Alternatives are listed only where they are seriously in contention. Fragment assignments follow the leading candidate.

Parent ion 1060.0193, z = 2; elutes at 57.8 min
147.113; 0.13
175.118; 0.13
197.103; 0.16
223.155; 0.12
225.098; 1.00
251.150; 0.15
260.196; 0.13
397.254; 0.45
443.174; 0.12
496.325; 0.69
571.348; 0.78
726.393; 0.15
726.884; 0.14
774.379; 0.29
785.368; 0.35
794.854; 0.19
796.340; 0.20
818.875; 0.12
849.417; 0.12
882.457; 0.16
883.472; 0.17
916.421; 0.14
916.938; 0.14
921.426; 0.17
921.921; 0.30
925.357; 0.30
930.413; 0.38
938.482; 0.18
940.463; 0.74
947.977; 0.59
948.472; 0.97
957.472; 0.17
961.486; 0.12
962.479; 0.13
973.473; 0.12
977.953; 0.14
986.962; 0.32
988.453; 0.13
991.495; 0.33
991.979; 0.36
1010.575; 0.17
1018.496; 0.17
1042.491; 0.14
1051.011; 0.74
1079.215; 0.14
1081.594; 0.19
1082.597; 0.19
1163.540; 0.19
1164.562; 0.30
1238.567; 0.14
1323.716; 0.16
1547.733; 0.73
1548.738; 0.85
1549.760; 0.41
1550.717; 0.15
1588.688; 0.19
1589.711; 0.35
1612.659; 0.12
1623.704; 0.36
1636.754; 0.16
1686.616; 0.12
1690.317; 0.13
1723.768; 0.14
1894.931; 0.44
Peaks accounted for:
y1 147.113
y2 260.196
y3 397.254
y4 496.325
y8 882.457
y9 1010.575
y10 1081.594
y12 1323.716
y13²⁺ 726.884
y17 1894.931
y17²⁺ 947.977
y18²⁺ 991.495
b2 225.098
b8 925.357
b15 1623.704
b17²⁺ 930.413
b18²⁺ 986.962
y14-H2O 1549.760
b17-H2O²⁺ 921.426
b17-NH3²⁺ 921.921
b18-H2O²⁺ 977.953
a2 197.103
precursor-H2O²⁺ 1051.011
internal-HI-CO 223.155
internal-HI 251.150
internal-PTED 443.174
y17²⁺ 13C 948.472
y10 13C 1082.597
Leading candidate: HSPTEDEEIAKAEADVHIK
Confidence: 0.99
PTMs: none
Calculated mass: 2118.0229 Da
Precursor error: +0.5 ppm
Organism: Rattus norvegicus
Observed mass: 2118.024 Da

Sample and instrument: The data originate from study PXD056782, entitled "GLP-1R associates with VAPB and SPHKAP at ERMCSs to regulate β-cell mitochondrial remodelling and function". The sample material stems from Rattus norvegicus. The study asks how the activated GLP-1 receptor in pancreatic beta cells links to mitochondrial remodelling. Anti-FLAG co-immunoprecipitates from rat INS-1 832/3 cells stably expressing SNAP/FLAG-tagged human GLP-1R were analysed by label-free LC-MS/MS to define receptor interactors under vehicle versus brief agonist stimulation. The sample: material: beta cell line (insulinoma cells); extract: anti-FLAG co-immunoprecipitate, on-bead tryptic digest. Digest: trypsin. Precursors were fragmented using HCD; instrument: Q Exactive.